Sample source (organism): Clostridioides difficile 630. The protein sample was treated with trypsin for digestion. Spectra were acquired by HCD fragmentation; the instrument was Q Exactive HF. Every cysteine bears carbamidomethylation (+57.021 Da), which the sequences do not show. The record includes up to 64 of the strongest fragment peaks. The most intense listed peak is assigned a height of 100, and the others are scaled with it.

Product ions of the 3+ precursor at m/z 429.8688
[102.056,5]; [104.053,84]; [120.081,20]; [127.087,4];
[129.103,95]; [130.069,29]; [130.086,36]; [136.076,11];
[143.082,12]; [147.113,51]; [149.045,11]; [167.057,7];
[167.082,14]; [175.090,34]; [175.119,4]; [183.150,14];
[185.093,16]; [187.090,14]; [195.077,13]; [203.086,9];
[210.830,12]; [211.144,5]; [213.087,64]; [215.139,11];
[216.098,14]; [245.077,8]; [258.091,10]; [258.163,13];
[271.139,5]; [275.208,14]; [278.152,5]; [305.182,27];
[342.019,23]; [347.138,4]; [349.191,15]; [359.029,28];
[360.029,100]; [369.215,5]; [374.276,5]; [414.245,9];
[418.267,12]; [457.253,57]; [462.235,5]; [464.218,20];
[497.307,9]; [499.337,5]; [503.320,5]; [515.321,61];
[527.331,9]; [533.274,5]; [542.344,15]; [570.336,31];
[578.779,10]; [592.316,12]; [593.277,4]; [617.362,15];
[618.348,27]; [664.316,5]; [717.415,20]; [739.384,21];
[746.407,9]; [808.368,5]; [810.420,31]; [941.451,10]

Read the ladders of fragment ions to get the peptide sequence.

The neutral mass of the precursor (m/z 429.8688, 3+) is 1286.585 Da.

In the y series, reading runs from the C-terminus and begins at water plus a proton (19.018):
y1 147.113: +128.095 = K
y2 278.152: +131.039 = M
y3 349.191: +71.039 = A
y4 464.218: +115.027 = D
y5 592.316: +128.098 = K
y6 739.384: +147.068 = F
y7 810.420: +71.036 = A
y8 941.451: +131.031 = M
Gap between the last y ion and the whole peptide (MH+): 346.14 = residues not identified by this step

b series, N-terminal residue first, counted from a proton (1.007):
b2 203.086: +202.079 = a gap (could be A + M, or D + S, or T + T, in either order)
b4 347.138: +144.052 = a gap (could be G + S, in either order)

So far the sequence reads [gap 202.079][gap 144.052]MAFKDAMK, with masses in place of the unread parts.

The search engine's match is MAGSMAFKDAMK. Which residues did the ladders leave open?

The gap of 202.079 is MA, calculated 202.078.
The gap of 144.052 is GS, calculated 144.053.
Calculated mass 1286.582 Da; observed 1286.585 Da.

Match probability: 99%
Assigned peaks: 104.05: imm(M), 120.08: imm(F), 129.10: y(1)-H2O+, 130.09: y(1)-NH3+, 147.11: y(1)+, 175.09: a(2)+, 203.09: b(2)+, 216.10: internal-AGS, 278.15: y(2)+, 347.14: b(4)+, 349.19: y(3)+, 462.24: y(8)-H2O++, 464.22: y(4)+, 578.78: y(11)++, 592.32: y(5)+, 739.38: y(6)+, 810.42: y(7)+, 941.45: y(8)+